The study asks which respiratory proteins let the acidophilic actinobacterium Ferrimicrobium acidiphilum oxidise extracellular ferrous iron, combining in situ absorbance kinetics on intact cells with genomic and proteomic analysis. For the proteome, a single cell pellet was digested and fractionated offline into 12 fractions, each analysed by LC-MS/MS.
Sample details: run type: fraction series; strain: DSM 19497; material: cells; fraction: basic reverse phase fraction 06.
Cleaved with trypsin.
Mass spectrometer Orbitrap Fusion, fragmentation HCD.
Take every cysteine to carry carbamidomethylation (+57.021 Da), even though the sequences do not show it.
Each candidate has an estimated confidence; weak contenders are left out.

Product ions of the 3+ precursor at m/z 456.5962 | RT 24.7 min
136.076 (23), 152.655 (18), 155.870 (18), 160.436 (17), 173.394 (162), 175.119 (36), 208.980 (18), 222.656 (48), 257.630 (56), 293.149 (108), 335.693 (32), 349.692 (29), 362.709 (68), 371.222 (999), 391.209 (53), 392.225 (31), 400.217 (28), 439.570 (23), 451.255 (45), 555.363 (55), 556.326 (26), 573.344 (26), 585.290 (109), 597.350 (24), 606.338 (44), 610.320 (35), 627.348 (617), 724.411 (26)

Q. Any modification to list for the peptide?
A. Nope.

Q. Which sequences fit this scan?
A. RLELDPAEIRR
Confidence in the match: 0.99

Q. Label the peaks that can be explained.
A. y1 = 175.119, y3(2+) = 222.656, b6(2+) = 362.709, y6(2+) = 371.222, y4-NH3 = 556.326, y4 = 573.344, y10(2+) = 606.338, b5-NH3 = 610.320, b5 = 627.348, b6 = 724.411

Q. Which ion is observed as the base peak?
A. The identity of the m/z 371.222 peak is y6(2+): the last 6 residues (PAEIRR), charge 2+.

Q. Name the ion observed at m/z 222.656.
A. You are looking at y3(2+) at m/z 222.656, which corresponds to the last 3 residues (IRR), charge 2+.

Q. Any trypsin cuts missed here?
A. 2 left uncut: after R1 and R10.